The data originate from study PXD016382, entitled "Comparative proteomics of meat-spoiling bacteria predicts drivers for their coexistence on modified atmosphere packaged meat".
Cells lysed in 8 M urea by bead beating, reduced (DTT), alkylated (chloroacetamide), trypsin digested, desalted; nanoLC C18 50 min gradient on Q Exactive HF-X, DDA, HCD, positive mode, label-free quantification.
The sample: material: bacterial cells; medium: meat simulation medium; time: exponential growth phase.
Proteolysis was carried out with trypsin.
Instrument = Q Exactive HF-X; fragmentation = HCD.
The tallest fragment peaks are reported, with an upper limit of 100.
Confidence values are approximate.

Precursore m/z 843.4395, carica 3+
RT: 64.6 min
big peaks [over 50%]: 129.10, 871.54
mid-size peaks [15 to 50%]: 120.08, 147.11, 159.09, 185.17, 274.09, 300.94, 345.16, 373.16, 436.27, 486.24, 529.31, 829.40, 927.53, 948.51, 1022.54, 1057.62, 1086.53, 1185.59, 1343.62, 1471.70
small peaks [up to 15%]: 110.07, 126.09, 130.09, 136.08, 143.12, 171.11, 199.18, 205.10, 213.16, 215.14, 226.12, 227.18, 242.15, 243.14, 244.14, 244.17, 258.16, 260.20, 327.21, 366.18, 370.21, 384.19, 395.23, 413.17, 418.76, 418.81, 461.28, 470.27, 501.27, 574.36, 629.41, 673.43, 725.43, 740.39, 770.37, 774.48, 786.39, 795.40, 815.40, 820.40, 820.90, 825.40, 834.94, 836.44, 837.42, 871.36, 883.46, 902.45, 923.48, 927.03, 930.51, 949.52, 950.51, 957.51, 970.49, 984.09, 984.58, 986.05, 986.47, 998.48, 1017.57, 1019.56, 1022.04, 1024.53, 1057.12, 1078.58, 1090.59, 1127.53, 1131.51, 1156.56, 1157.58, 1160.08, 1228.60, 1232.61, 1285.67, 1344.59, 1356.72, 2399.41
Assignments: y1+ at 147.11, y2+ at 260.20, y4+ at 461.28, y5+ at 574.36, y6+ at 673.43, y7+ at 774.48, y8+ at 871.54, y8++ at 436.27, y9+ at 1057.62, y9++ at 529.31, y16++ at 948.51, y17++ at 1022.04, y18++ at 1078.58, b2+ at 274.09, b3+ at 373.16, b4+ at 486.24, b6+ at 770.37, b7+ at 883.46, b8+ at 998.48, b9+ at 1127.53, b10+ at 1228.60, b11+ at 1343.62, b12+ at 1471.70, b13++ at 829.40, y1-H2O+ at 129.10, y1-NH3+ at 130.09, b13-H2O++ at 820.40, a3+ at 345.16, a8+ at 970.49, internal VI-CO at 185.17, internal VI at 213.16, internal NVI at 327.21, internal HID at 366.18, immonium H at 110.07, immonium F at 120.08, immonium W at 159.09, b13-H2O++ 13C at 820.90, y17++ 13C at 1022.54
Possible peptides:
1. [Formyl]-MNVIFHIDETDKWPTVLSNIK (75%)
Neutral mass: 2527.297 Da